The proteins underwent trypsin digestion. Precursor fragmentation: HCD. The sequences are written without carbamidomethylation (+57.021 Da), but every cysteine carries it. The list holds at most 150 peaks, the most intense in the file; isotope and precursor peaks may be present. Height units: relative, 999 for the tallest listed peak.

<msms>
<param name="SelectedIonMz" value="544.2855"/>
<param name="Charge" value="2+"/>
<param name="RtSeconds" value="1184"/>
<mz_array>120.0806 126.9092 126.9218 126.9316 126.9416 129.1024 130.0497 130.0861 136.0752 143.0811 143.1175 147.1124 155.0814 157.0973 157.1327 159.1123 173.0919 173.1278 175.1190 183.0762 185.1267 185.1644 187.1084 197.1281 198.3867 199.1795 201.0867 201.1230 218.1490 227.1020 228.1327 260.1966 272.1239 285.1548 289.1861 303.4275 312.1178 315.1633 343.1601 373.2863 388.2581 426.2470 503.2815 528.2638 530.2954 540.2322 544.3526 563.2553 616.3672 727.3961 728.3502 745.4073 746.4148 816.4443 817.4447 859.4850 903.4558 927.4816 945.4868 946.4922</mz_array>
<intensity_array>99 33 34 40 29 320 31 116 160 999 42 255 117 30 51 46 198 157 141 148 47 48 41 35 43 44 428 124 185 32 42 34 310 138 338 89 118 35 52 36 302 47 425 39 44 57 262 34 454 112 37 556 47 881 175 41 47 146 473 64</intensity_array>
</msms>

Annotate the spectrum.
147.1124 y1 +K; 218.1490 y2 +A; 289.1861 y3 +A; 388.2581 y4 +V; 503.2815 y5 +D; 616.3672 y6 +L; 745.4073 y7 +E; 816.4443 y8 +A; 945.4868 y9 +E; 143.0811 b2 +AA; 272.1239 b3 +E; 343.1601 b4 +A; 129.1024 y1-H2O; 130.0861 y1-NH3; 201.1230 y2-NH3; 727.3961 y7-H2O; 927.4816 y9-H2O; 315.1633 a4; 173.0919 internal AE-CO; 183.0762 internal AE-H2O; 201.0867 internal AE; 746.4148 y7 M+1; 817.4447 y8 M+1; 946.4922 y9 M+1

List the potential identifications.
AAEAELDVAAK (prob. 0.99)

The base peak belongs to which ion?
Assignment for m/z 143.0811: b2, i.e. the first 2 residues (AA), charge 1+.

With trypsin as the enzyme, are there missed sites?
No missed sites.

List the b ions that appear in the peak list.
b2, b3 and b4.

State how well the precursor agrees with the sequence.
Theoretical m/z 544.2851; mass error +0.7 ppm.